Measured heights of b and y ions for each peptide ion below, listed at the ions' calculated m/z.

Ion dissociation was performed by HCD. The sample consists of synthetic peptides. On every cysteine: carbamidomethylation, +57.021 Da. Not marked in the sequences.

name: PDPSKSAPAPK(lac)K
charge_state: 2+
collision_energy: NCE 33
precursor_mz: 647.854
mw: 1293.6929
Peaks
(147.113, 0.245) y1
(213.087, 0.151) b2
(310.140, 0.022) b3
(347.229, 0.088) y2
(397.172, 0.018) b4
(444.282, 1.000) y3
(515.319, 0.070) y4
(612.372, 0.547) y5
(683.336, 0.014) b7
(683.409, 0.216) y6
(770.441, 0.460) y7

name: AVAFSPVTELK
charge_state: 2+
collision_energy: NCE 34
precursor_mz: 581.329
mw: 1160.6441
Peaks
(147.113, 0.156) y1
(171.113, 1.000) b2
(242.150, 0.399) b3
(260.197, 0.134) y2
(343.708, 0.136) y6++
(387.224, 0.043) y7++
(389.218, 0.013) b4
(389.239, 0.085) y3
(476.250, 0.018) b5
(490.287, 0.373) y4
(589.356, 0.052) y5
(686.408, 0.829) y6
(773.440, 0.777) y7
(920.509, 0.455) y8
(991.546, 0.999) y9

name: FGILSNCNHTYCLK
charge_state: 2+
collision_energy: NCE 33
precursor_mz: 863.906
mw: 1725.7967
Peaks
(147.113, 0.794) y1
(205.097, 0.255) b2
(260.197, 0.233) y2
(318.181, 0.340) b3
(420.228, 0.158) y3
(821.397, 1.000) y6
(1296.546, 0.297) y10

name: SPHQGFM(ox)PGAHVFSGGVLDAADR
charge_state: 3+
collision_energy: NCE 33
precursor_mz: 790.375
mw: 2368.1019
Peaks
(175.119, 0.249) y1
(185.092, 0.083) b2
(274.127, 0.018) y5++
(290.146, 0.010) y2
(322.151, 0.109) b3
(361.183, 0.022) y3
(432.220, 0.363) y4
(450.210, 0.058) b4
(478.208, 0.033) b9++
(507.231, 0.016) b5
(513.727, 0.017) b10++
(547.247, 0.070) y5
(582.256, 0.103) b11++
(631.790, 0.028) b12++
(660.331, 0.114) y6
(672.339, 0.072) y13++
(705.325, 0.015) b13++
(707.857, 0.017) y14++
(784.894, 0.241) y16++
(801.335, 0.050) b7
(816.421, 0.091) y8
(858.412, 0.029) y17++
(873.442, 0.305) y9
(960.457, 0.581) y19++
(960.474, 0.581) y10
(969.452, 0.014) b19++
(1024.486, 0.035) y20++
(1026.446, 0.056) b10
(1093.016, 0.035) y21++
(1107.543, 1.000) y11
(1206.611, 0.360) y12
(1343.670, 0.072) y13
(1414.707, 0.020) y14
(1471.729, 0.022) y15
(1568.782, 0.073) y16
(1919.907, 0.013) y19

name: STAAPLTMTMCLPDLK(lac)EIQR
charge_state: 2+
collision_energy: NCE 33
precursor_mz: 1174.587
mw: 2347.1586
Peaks
(175.119, 0.628) y1
(189.087, 0.047) b2
(260.124, 0.215) b3
(303.178, 0.070) y2
(331.161, 0.108) b4
(416.262, 0.158) y3
(428.214, 0.058) b5
(541.298, 0.050) b6
(745.420, 0.119) y5
(858.504, 0.432) y6
(973.531, 0.066) y7
(1070.584, 1.000) y8
(1183.668, 0.333) y9

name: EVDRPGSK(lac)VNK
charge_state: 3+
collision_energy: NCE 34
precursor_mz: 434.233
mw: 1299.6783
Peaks
(147.113, 0.374) y1
(180.616, 0.013) y3++
(229.118, 0.039) b2
(261.156, 0.813) y2
(280.674, 0.022) y4++
(324.190, 0.021) y5++
(360.224, 0.411) y3
(401.227, 0.184) y7++
(479.277, 0.510) y8++
(500.246, 0.011) b4
(536.791, 1.000) y9++
(560.340, 0.211) y4
(586.325, 0.117) y10++
(647.372, 0.185) y5
(654.321, 0.013) b6
(704.394, 0.260) y6
(801.446, 0.320) y7
(941.469, 0.008) b8

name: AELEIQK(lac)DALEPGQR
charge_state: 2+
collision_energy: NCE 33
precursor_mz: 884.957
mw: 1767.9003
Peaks
(175.119, 0.087) y1
(201.087, 0.238) b2
(303.178, 0.012) y2
(314.171, 0.189) b3
(360.199, 0.021) y3
(443.214, 0.234) b4
(457.252, 1.000) y4
(543.283, 0.008) y9++
(556.298, 0.052) b5
(586.294, 0.214) y5
(607.312, 0.014) y10++
(684.356, 0.015) b6
(699.378, 0.113) y6
(770.416, 0.250) y7
(884.472, 0.079) b7
(885.442, 0.384) y8
(999.499, 0.019) b8
(1070.536, 0.035) b9
(1085.559, 0.375) y9
(1213.617, 0.448) y10
(1326.701, 0.216) y11
(1455.744, 0.073) y12
(1568.828, 0.020) y13

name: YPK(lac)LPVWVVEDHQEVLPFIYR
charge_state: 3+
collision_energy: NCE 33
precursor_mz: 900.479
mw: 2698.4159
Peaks
(175.119, 0.774) y1
(261.123, 0.146) b2
(454.274, 0.102) y7++
(461.239, 1.000) b3
(574.324, 0.269) b4
(651.354, 0.174) y10++
(695.388, 0.606) y5
(808.472, 0.182) y6
(822.923, 0.107) y13++
(832.428, 0.114) b13++
(907.540, 0.174) y7
(946.483, 0.313) b15++
(965.497, 0.248) y15++
(1015.031, 0.137) y16++
(1036.583, 0.307) y8
(1063.557, 0.625) y17++
(1164.641, 0.814) y9
(1301.700, 0.359) y10
(1545.770, 0.254) y12
(1644.838, 0.283) y13